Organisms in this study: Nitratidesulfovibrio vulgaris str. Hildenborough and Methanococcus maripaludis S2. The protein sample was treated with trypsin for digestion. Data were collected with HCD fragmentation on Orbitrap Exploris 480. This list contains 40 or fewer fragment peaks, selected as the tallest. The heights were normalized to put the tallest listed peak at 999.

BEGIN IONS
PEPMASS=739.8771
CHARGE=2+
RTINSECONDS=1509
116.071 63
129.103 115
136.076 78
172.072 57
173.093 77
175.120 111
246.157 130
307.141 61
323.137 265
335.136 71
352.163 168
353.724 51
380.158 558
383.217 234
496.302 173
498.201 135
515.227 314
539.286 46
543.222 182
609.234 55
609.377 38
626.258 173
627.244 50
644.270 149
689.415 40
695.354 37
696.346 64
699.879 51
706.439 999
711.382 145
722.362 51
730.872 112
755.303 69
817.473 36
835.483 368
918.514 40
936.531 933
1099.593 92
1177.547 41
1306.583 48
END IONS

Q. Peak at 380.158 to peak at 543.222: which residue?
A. Between the peaks lies a gap of 163.064, matching tyrosine (Y), for which the residue mass is 163.063.

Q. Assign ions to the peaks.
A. 175.120 = y1 | 246.157 = y2 | 383.217 = y3 | 496.302 = y4 | 706.439 = y6 | 353.724 = y6++ | 835.483 = y7 | 936.531 = y8 | 1099.593 = y9 | 323.137 = b3 | 380.158 = b4 | 543.222 = b5 | 644.270 = b6 | 689.415 = y6-NH3 | 817.473 = y7-H2O | 918.514 = y8-H2O | 626.258 = b6-H2O | 627.244 = b6-NH3 | 755.303 = b7-H2O | 352.163 = a4 | 515.227 = a5 | 730.872 = precursor-H2O++ | 172.072 = int. NG | 335.136 = int. NGY | 136.076 = Imm-Y

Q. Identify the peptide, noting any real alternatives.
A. [Gln->pyro-Glu]-QPNGYTEPILHAR (confidence 0.99)

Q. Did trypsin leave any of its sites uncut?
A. Missed cleavages: none.

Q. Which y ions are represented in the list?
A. y1, y2, y3, y4, y6, y7, y8 and y9.